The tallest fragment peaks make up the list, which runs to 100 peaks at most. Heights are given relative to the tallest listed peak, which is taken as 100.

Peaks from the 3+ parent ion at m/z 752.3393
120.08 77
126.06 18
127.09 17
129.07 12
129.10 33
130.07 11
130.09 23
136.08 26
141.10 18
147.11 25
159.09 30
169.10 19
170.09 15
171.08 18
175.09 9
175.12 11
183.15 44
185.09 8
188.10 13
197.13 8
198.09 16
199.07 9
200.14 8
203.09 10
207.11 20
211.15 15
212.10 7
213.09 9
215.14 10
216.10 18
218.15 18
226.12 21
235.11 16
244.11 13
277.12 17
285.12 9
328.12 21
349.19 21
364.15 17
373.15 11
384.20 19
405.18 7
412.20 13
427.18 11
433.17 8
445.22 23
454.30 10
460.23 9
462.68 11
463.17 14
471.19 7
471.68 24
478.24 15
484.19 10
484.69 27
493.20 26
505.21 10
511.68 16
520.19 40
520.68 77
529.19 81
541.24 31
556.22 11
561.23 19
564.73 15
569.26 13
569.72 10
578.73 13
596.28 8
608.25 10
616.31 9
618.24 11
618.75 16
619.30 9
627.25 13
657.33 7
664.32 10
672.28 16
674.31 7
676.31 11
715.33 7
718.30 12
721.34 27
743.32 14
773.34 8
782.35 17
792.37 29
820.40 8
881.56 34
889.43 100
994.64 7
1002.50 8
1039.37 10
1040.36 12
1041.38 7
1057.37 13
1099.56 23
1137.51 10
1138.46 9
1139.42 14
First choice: QSSFEIPDDVPLPAGWEMAK + a calcium ion in place of two protons (+37.947 Da) (site open) [90%]
Source protein: Transcriptional coactivator YAP1 (YAP1, P46937)
Interpreted peaks: 120.08 imm F, 129.10 y1-H2O+, 130.09 y1-NH3+, 147.11 y1+, 159.09 imm W, 188.10 a2+, 198.09 b2-H2O+, 199.07 b2-NH3+, 200.14 y2-H2O+, 216.10 b2+, 218.15 y2+, 226.12 internal PAG, 285.12 b3-H2O+, 349.19 y3+, 364.15 internal SFE, 373.15 internal GWE, 412.20 internal PAGW, 433.17 b4-NH3+, 445.22 y8++, 460.23 y4-H2O+, 478.24 y4+, 541.24 internal PAGWE, 561.23 b5-H2O+, 657.33 y12++, 664.32 y5+, 672.28 internal PAGWEM, 721.34 y6+, 773.34 y14-H2O++, 782.35 y14++, 792.37 y7+, 889.43 y8+, 1039.37 b9-H2O+, 1040.36 b9-NH3+, 1057.37 b9+, 1099.56 y10+, 1139.42 b10-NH3+

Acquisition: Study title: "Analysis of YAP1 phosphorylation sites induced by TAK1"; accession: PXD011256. Organism(s): Homo sapiens. Experimental condition: strain: HEK293T; material: cells; genotype: Flag-YAP with HA-TAK1 overexpression; extract: anti-Flag immunoprecipitate (YAP). Peptides were generated by digestion with trypsin. Spectra were acquired by HCD fragmentation; the instrument was LTQ Orbitrap Elite.